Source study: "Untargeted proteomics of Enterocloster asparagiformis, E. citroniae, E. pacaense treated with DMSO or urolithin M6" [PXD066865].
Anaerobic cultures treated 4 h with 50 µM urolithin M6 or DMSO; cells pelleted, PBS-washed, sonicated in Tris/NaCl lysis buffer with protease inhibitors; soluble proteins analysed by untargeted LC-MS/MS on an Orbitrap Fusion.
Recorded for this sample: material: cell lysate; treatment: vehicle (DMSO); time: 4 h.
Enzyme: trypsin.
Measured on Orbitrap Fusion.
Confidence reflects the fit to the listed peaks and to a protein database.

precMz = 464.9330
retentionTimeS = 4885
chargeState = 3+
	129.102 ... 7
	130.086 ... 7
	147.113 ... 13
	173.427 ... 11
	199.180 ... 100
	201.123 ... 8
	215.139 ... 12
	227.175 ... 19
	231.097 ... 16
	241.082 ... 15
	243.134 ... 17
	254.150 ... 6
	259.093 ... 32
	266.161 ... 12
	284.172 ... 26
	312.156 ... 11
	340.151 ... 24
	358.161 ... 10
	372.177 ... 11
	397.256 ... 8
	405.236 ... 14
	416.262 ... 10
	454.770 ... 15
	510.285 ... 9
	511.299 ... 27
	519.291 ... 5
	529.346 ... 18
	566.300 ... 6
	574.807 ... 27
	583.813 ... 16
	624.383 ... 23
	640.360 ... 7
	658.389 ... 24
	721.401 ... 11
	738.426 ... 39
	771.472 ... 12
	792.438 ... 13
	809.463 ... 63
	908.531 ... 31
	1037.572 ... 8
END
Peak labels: 147.113 = y1 +K, 284.172 = y2 +H, 397.256 = y3 +I, 511.299 = y4 +N, 624.383 = y5 +L, 738.426 = y6 +N, 809.463 = y7 +A, 405.236 = y7++, 908.531 = y8 +V, 454.770 = y8++, 1037.572 = y9 +E, 519.291 = y9++, 583.813 = y10++ +E, 640.360 = y11++ +I, 227.175 = b2 +LI, 129.102 = y1-H2O, 130.086 = y1-NH3, 266.161 = y2-H2O, 721.401 = y6-NH3, 792.438 = y7-NH3, 510.285 = y9-H2O++, 574.807 = y10-H2O++, 199.180 = a2, 215.139 = internal IE-CO, 231.097 = internal EE-CO, 241.082 = internal EE-H2O, 243.134 = internal IE, 259.093 = internal EE, 340.151 = internal EEV-H2O, 358.161 = internal EEV, 372.177 = internal IEE
Match: LIEEVANLNIHK
Estimated confidence: 0.99
Also possible: nothing close
PTMs: none; Elemental formula: C62H105N17O19; Precursor mass error: -0.1 ppm; Backbone bonds with an ion: 11 of 11; Neutral mass: 1391.777 Da; Residues the ladder does not order: none
Likely interfering peptide: GTLELLQR (2+), giving 416.262 = y3, 529.346 = y4, 658.389 = y5, 771.472 = y6